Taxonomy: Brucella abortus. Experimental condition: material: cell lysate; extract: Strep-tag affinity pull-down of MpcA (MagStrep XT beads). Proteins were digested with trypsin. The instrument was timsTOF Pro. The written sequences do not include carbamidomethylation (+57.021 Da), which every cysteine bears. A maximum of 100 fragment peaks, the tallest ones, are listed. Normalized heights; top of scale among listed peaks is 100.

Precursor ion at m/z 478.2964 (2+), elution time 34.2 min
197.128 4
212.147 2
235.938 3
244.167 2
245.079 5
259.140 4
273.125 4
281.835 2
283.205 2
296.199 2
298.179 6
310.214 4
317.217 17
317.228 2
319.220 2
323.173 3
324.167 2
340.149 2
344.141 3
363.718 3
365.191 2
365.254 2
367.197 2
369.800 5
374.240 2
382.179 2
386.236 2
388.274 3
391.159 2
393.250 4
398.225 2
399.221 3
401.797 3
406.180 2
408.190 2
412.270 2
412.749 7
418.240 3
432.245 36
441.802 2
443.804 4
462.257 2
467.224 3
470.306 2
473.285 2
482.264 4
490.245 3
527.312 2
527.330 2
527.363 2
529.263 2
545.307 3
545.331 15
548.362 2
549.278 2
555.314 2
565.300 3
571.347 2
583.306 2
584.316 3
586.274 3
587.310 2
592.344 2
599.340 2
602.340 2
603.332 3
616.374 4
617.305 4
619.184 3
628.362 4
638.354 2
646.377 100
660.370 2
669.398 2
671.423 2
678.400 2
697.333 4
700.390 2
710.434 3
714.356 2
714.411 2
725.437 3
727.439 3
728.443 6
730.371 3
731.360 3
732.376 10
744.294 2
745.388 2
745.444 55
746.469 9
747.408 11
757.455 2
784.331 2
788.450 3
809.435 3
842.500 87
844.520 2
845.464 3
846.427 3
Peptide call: LPVTLDGLK
Reliability: 0.99
Formula: C44H78N10O13
Calculated mass: 954.5750 Da
Precursor mass error: +3.4 ppm
Matched intensity: 58%
Organism: Brucella abortus
Observed mass: 954.578 Da
Peak annotations: 197.128 = int. PV, 310.214 = b3, 317.217 = y3, 393.250 = b4-H2O, 399.221 = int. LDGL, 412.749 = y8-H2O^2, 432.245 = y4, 527.312 = y5-H2O, 545.331 = y5, 583.306 = int. PVTLDG, 628.362 = y6-H2O, 646.377 = y6, 727.439 = y7-H2O, 745.444 = y7, 842.500 = y8